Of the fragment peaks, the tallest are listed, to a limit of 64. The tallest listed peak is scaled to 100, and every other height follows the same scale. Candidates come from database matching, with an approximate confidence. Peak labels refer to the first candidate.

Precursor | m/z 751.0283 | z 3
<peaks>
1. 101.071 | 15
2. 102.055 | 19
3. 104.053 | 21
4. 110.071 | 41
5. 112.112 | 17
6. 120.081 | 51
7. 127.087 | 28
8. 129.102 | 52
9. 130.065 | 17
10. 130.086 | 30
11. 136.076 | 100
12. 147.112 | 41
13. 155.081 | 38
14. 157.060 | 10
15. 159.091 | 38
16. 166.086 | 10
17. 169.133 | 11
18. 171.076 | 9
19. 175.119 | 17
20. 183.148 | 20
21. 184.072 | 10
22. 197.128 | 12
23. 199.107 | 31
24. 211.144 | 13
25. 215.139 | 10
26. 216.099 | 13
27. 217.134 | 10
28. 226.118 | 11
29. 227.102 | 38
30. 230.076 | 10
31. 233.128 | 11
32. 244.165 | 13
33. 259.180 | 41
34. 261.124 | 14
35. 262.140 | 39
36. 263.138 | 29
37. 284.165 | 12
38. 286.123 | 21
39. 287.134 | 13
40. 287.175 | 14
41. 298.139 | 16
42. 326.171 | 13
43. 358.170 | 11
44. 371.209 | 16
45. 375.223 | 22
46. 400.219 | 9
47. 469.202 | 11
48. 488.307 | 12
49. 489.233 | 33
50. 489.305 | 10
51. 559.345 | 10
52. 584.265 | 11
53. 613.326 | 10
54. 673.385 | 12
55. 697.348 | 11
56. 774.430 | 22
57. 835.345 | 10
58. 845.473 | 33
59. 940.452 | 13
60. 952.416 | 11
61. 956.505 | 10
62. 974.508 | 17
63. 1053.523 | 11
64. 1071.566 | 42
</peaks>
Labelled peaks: 136.076 = Imm-Y, 129.102 = y(1)-H2O, 1071.566 = y(10), 147.112 = y(1), 262.140 = y(2), 155.081 = b(2), 845.473 = y(8), 130.086 = y(1)-NH3, 127.087 = a(2), 375.223 = y(3), 774.430 = y(7), 286.123 = b(3), 104.053 = Imm-M, 102.055 = Imm-E, 974.508 = y(9), 298.139 = PEA internal, 287.134 = ATN internal, 673.385 = y(6), 488.307 = y(4), 952.416 = b(9), 358.170 = ATNA internal, 584.265 = PEATNA internal, 956.505 = y(9)-H2O, 559.345 = y(5), 835.345 = b(8)-H2O, 400.219 = TNAL internal
Candidates, best first:
1. GPMIM(+15.99)SGYVNNPEATNALIDK | fairly confident
Calculated monoisotopic mass: 2250.0661 Da
Bonds covered: 13 of 20
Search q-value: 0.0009

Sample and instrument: For digestion, trypsin was used. For these measurements the instrument was Q Exactive and fragmentation was done by HCD.